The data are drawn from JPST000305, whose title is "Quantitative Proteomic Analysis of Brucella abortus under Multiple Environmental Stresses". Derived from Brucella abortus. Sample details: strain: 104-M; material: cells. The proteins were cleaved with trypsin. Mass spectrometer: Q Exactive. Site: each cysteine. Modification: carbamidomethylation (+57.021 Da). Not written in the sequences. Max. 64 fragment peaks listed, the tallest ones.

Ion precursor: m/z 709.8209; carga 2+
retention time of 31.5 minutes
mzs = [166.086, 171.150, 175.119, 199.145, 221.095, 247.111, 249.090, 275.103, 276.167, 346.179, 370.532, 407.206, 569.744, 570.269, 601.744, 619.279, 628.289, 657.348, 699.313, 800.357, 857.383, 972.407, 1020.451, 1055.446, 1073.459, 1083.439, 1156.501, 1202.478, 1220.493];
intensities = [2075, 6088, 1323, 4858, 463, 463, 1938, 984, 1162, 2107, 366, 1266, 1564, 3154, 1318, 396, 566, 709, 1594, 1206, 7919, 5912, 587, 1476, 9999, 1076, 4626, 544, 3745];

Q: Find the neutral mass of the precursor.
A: 1417.627 Da, where the mass equals 2 times (m/z − 1.00728).

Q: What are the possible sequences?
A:
1. VVM(ox)TDGTEYMTR	firm, 99%

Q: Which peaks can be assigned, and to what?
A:
ion	m/z
y9	1073.459
y7	857.383
a2	171.150
y8	972.407
b2	199.145
y10-CH4SO	1156.501
y10	1220.493
y4	570.269
b3	346.179
int. M(ox)T	249.090
y5	699.313
y9-H2O	1055.446
y1	175.119
y10-H2O^2+	601.744
y3	407.206
y6	800.357
y2	276.167
y10-H2O	1202.478
int. M(ox)T-CO	221.095
int. VM(ox)	247.111
b6	619.279

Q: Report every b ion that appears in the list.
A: b2, b3 and b6.

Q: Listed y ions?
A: y1, y2, y3, y4, y5, y6, y7, y8, y9 and y10.

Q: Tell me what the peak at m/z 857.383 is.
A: Assignment for m/z 857.383: y7, i.e. the last 7 residues (GTEYMTR), charge 1+.

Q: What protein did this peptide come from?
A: Large ribosomal subunit protein bL31 (rpmE, Q57BG4), residues 14 to 25.